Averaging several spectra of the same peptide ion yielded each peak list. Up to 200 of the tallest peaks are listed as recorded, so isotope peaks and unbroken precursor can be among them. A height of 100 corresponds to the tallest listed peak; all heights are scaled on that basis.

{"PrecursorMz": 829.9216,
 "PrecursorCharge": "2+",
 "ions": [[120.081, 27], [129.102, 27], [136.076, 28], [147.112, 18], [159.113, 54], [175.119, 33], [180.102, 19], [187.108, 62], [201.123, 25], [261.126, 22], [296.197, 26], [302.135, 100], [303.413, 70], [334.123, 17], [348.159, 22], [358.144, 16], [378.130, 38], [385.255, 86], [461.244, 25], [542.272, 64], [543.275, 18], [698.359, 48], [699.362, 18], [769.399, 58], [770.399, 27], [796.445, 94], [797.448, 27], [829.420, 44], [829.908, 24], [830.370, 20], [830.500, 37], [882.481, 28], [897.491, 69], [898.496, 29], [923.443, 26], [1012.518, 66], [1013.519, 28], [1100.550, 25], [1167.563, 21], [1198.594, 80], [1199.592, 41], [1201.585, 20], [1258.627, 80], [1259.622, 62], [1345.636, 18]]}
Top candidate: LSIM[Oxidation]WDTPWQPIR
Estimated confidence: 99%
Theoretical neutral mass: 1657.8286 Da; Matched intensity: 41%; Source protein: Protein YhjJ (yhjJ, P37648); Organism: Escherichia coli; Order not fixed by the main ion series: L1-S2, P8-Q10, P11-I12
Matched peaks: y1 (175.119), b2 (201.123), b3-H2O (296.197), internal SIM[Oxidation] (348.159), y3 (385.255), b4 (461.244), b6-CH4SO (698.359), b6-CH4SO iso1 (699.362), y6 (796.445), y6 iso1 (797.448), y7 (897.491), y7 iso1 (898.496), y8 (1012.518), y8 iso1 (1013.519), y9 (1198.594), y9 iso1 (1199.592), y10 (1345.636)

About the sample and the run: Source organism: Escherichia coli. The data were collected using HCD fragmentation.